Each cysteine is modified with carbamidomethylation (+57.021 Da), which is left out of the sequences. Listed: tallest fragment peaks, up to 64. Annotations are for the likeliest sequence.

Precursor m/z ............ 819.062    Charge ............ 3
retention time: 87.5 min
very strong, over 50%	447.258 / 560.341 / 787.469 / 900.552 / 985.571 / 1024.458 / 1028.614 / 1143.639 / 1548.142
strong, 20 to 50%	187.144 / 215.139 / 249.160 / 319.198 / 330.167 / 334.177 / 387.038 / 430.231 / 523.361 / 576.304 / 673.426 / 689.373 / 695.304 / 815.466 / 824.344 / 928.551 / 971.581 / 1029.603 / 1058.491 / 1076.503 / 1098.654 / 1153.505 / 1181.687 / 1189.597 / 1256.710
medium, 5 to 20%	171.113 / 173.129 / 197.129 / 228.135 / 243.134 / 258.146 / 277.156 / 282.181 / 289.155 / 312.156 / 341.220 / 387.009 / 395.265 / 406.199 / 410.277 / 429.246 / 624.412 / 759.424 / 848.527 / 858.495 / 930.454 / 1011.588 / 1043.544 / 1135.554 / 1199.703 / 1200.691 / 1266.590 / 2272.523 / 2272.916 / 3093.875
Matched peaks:
y6+ 695.304
y7+ 824.344
y9+ 1024.458
y10+ 1153.505
y11+ 1266.590
b10+ 1076.503
b11+ 1189.597
y2-H2O+ 258.146
y4-H2O+ 430.231
b10-H2O+ 1058.491
Candidate: DPDPLHSVSQIIESIESCATEK, 0.90
Calculated monoisotopic mass: 2454.1584 Da
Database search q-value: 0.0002
Protein match: Peptidase M16 (FUT82_13050, A0A0B7GR12)
Observed mass: 2454.164 Da
Order taken from the database: D1-Q10, S14-I15, S17-K22
Likely co-fragmented peptide: AVYLEKPLAITIDGALNILQTAK, charge 3, m/z 819.14; its peaks: b2+ 171.113, y3+ 319.198, b3+ 334.177, b4+ 447.258, y5+ 560.341, b5+ 576.304, y6+ 673.426, y7+ 787.469, y8+ 900.552, b9+ 985.571, y10+ 1028.614, b10+ 1098.654, y11+ 1143.639, b11+ 1199.703

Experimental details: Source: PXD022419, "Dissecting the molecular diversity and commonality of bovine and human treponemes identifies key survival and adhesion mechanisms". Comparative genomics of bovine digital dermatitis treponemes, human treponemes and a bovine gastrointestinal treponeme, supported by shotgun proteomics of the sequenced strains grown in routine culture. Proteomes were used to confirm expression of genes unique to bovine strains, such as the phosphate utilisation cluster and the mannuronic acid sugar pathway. Sample details: organism: Treponema phagedenis; material: cell pellet. Cleaved with trypsin. Instrument of acquisition: Q Exactive.